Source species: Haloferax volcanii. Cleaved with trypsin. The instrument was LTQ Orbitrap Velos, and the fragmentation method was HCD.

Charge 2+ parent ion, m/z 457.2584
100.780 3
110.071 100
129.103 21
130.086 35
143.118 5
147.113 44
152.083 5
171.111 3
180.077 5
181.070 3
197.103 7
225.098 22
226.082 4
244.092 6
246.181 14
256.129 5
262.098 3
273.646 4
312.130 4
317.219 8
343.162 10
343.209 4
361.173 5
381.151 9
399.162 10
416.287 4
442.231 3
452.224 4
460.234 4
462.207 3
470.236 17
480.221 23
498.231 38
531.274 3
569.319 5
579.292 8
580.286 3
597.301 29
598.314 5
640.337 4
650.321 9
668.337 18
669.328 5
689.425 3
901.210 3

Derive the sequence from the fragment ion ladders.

The 2+ precursor ion, m/z 457.2584, has neutral mass 912.502 Da.

With water plus a proton (19.018) as the starting point, the y ladder from the C-terminus reads:
y1 147.113: +128.095 = K
y2 246.181: +99.068 = V
y3 317.219: +71.038 = A
y4 416.287: +99.068 = V
y? 689.425: +273.138 = a gap, left open
Taking the last y ion from MH+ leaves 224.08 = a gap that fits H + S (order open)

b series, read from the N-terminus, starting from a proton (1.007):
b2 225.098: +224.091 = a gap that fits H + S (order open)
b3 312.130: +87.032 = S
b4 399.162: +87.032 = S
b5 498.231: +99.069 = V
b6 597.301: +99.070 = V
b7 668.337: +71.036 = A
Step from the final b ion to the whole peptide (MH+ - H2O): 227.16 = a gap that fits K + V (order open)

Partial sequence: <224.091>SSVVAVK.

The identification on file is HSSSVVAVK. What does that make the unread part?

HS accounts for the 224.091 gap (calc. 224.091).
Total: 912.503 Da calculated, 912.502 Da from the precursor.

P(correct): 0.99
Marked peaks: 110.071 = imm(H), 147.113 = y1, 498.231 = b5, 130.086 = y1-NH3, 597.301 = b6, 480.221 = b5-H2O, 225.098 = b2, 129.103 = y1-H2O, 668.337 = b7, 470.236 = a5, 246.181 = y2, 399.162 = b4, 381.151 = b4-H2O, 650.321 = b7-H2O, 579.292 = b6-H2O, 317.219 = y3, 197.103 = a2, 361.173 = SSSV internal, 143.118 = VA-CO internal, 640.337 = a7, 416.287 = y4, 312.130 = b3, 171.111 = VA internal, 689.425 = y7